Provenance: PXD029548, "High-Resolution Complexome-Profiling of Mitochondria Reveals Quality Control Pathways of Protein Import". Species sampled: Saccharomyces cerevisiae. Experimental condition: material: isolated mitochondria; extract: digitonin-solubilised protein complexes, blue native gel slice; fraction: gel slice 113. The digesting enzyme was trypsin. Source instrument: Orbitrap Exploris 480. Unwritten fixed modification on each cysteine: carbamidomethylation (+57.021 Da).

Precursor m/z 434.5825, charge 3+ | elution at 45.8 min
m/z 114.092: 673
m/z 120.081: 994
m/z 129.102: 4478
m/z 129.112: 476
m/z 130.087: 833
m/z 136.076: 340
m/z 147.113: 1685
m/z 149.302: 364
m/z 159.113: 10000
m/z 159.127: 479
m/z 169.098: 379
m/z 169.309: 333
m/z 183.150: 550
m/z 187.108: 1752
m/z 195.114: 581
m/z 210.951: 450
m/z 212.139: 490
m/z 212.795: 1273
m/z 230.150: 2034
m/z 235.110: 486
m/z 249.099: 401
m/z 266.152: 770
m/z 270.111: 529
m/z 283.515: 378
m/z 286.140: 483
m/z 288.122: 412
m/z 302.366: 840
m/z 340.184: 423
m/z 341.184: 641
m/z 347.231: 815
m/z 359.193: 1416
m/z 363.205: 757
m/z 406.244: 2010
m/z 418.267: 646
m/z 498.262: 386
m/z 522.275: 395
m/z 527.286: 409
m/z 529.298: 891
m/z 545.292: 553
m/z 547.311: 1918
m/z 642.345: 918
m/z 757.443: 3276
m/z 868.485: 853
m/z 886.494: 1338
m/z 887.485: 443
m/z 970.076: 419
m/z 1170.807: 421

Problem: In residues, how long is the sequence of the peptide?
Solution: The peptide is 12 residues long.

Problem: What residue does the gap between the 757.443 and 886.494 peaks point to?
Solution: Subtraction gives 129.051, which matches the residue mass of glutamate (E) (129.043).

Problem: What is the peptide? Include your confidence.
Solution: SVTKEPIEASIK
Assignment confidence: 0.99
Other candidates: none in contention

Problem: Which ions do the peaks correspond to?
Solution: 147.113 is y1, 347.231 is y3, 418.267 is y4, 547.311 is y5, 757.443 is y7, 886.494 is y8, 187.108 is b2, 545.292 is b5, 642.345 is b6, 129.102 is y1-H2O, 130.087 is y1-NH3, 529.298 is y5-H2O, 868.485 is y8-H2O, 169.098 is b2-H2O, 527.286 is b5-H2O, 159.113 is a2, 212.139 is int. TK-H2O, 230.150 is int. TK, 340.184 is int. EPI, 341.184 is int. TKE-H2O, 359.193 is int. TKE

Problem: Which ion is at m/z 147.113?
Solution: The peak at m/z 147.113 belongs to y1, i.e. the last residue (K), charge 1+.